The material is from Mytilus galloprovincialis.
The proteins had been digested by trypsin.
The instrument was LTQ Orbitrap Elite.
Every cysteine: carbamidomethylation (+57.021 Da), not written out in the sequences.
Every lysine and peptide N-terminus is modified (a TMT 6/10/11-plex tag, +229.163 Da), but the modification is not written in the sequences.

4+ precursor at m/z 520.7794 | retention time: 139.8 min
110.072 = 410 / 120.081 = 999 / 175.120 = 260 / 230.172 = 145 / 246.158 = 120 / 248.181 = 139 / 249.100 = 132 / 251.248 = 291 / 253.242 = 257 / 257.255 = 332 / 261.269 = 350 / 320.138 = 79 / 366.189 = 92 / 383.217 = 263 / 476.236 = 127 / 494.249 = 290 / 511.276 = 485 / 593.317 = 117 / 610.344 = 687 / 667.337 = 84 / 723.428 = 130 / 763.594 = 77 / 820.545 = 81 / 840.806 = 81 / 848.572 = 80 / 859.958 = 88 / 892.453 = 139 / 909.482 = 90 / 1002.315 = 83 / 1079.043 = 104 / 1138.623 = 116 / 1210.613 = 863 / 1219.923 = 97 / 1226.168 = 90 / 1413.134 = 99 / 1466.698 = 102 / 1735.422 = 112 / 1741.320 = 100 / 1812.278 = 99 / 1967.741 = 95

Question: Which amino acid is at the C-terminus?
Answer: Residue: arginine (R).

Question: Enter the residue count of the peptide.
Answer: Residue count: 16.

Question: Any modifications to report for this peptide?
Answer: No, there is none to report.

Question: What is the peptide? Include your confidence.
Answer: RTFMGSVSDFIVQHAR (prob. 0.99)

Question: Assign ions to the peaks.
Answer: y1 = 175.120, y2 = 246.158, y3 = 383.217, y4 = 511.276, y5 = 610.344, y6 = 723.428, b6 = 909.482, b9 = 1210.613, y3-NH3 = 366.189, y4-NH3 = 494.249, y5-NH3 = 593.317, b6-NH3 = 892.453, H immonium = 110.072, F immonium = 120.081, cleaved tag = 230.172